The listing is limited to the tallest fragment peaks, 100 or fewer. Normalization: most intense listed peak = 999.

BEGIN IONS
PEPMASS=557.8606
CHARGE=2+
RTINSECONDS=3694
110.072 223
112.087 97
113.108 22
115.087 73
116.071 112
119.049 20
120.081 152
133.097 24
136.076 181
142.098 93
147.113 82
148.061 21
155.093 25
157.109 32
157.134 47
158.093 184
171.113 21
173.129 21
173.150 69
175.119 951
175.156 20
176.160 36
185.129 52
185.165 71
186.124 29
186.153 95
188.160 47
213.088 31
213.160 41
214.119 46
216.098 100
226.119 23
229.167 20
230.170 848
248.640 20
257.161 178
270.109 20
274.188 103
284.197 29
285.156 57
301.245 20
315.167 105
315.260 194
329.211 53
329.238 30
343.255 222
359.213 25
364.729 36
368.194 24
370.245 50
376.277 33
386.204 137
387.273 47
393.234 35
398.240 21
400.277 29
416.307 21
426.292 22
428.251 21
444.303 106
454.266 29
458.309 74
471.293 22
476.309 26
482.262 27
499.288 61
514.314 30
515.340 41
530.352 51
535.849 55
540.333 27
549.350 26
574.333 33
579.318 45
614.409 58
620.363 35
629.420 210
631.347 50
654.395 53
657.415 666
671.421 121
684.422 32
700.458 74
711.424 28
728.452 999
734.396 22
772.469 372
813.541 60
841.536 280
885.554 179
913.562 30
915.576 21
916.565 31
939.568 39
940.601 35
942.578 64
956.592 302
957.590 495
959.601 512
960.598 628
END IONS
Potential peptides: {"[+229.1629]-LTNVAIVR": "very strong"}
Modified residues: a TMT 6/10/11-plex tag on the N-terminus | Chemical formula: C47[13C]4H92N13[15N]O13 | Calculated monoisotopic mass: 1113.7073 Da | Matched intensity: 60% | Cleavages seen: 6 of 7 | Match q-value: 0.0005 | Measured neutral mass: 1113.707 Da | Order not fixed by the main ion series: N3-V4
Peak assignments:
* 728.452 = b5
* 175.119 = y1
* 230.170 = tag ion
* 657.415 = b4
* 772.469 = y7
* 841.536 = b6
* 343.255 = b1
* 629.420 = a4
* 315.260 = a1
* 158.093 = y1-NH3
* 257.161 = y2-NH3
* 386.204 = int TNVA
* 671.421 = y6
* 444.303 = b2
* 315.167 = int TNV
* 274.188 = y2
* 216.098 = int TN
* 112.087 = Imm-R-NH3
* 700.458 = a5
* 458.309 = y4
* 185.165 = int IV-CO
* 813.541 = a6
* 285.156 = int NVA
* 654.395 = y6-NH3
* 185.129 = int AI
* 530.352 = a3
* 370.245 = y3-NH3
* 387.273 = y3
* 157.134 = int AI-CO
* 214.119 = int NV
* 213.160 = int IV
* 940.601 = b7
* 157.109 = y1-H2O
* 284.197 = int VAI
* 186.124 = int NV-CO
* 711.424 = b5-NH3
* 540.333 = b3-H2O
* 549.350 = p-NH3^2
* 426.292 = b2-H2O
* 171.113 = int VA
* 416.307 = a2
* 398.240 = int NVAI

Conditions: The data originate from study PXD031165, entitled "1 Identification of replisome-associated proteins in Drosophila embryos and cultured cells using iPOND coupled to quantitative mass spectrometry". Organism: Drosophila melanogaster. The sample: extract: iPOND streptavidin pull-down of EdU-labelled nascent chromatin; multiplexed conditions: EdU pulse and thymidine chase replicates. The enzyme used for digestion was trypsin. Fragmentation by HCD.